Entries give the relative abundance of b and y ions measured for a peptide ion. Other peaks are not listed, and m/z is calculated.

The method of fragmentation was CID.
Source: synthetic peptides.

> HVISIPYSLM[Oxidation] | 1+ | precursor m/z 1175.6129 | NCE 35
350.219  26 "b3"
366.169  14 "y3"
437.251  27 "b4"
529.233  4 "y4"
550.335  193 "b5"
626.285  999 "y5"
647.388  9 "b6"
739.370  62 "y6"
810.451  54 "b7"
826.401  39 "y7"
897.483  102 "b8"
939.486  47 "y8"
1010.567  257 "b9"
1038.554  5 "y9"

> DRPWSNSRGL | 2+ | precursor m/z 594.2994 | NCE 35
189.123  13 "y2"
272.135  234 "b2"
273.653  1 "y5(2+)"
317.169  1 "y6(2+)"
345.224  8 "y3"
369.188  4 "b3"
410.209  10 "y7(2+)"
422.191  16 "b7(2+)"
432.257  26 "y4"
458.735  264 "y8(2+)"
500.241  260 "b8(2+)"
528.752  316 "b9(2+)"
546.299  49 "y5"
555.267  99 "b4"
633.331  143 "y6"
642.299  28 "b5"
756.342  47 "b6"
819.411  61 "y7"
843.374  39 "b7"
916.464  999 "y8"
999.476  1 "b8"
1056.497  11 "b9"

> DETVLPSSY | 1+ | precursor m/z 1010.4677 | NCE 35
346.124  15 "b3"
356.145  11 "y3"
445.193  41 "b4"
453.198  999 "y4"
558.277  194 "b5"
566.282  303 "y5"
655.330  19 "b6"
665.350  22 "y6"
742.362  37 "b7"
766.398  37 "y7"
829.394  219 "b8"
895.441  4 "y8"

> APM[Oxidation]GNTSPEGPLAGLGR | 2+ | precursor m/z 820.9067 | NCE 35
232.140  12 "y2"
316.133  7 "b3"
345.224  24 "y3"
373.154  14 "b4"
402.246  198 "y4"
435.246  9 "y9(2+)"
473.283  97 "y5"
483.772  4 "y10(2+)"
487.197  58 "b5"
527.288  8 "y11(2+)"
577.812  3 "y12(2+)"
586.367  13 "y6"
588.245  61 "b6"
634.833  4 "y13(2+)"
663.344  7 "y14(2+)"
675.277  94 "b7"
683.420  101 "y7"
736.862  79 "y15(2+)"
740.441  305 "y8"
772.329  6 "b8"
785.388  230 "y16(2+)"
869.484  42 "y9"
901.372  95 "b9"
958.393  28 "b10"
966.537  999 "y10"
1053.569  403 "y11"
1055.446  5 "b11"
1154.616  209 "y12"
1168.530  46 "b12"
1239.567  84 "b13"
1268.659  36 "y13"
1296.589  11 "b14"
1325.681  126 "y14"
1409.673  57 "b15"
1466.694  21 "b16"
1472.716  31 "y15"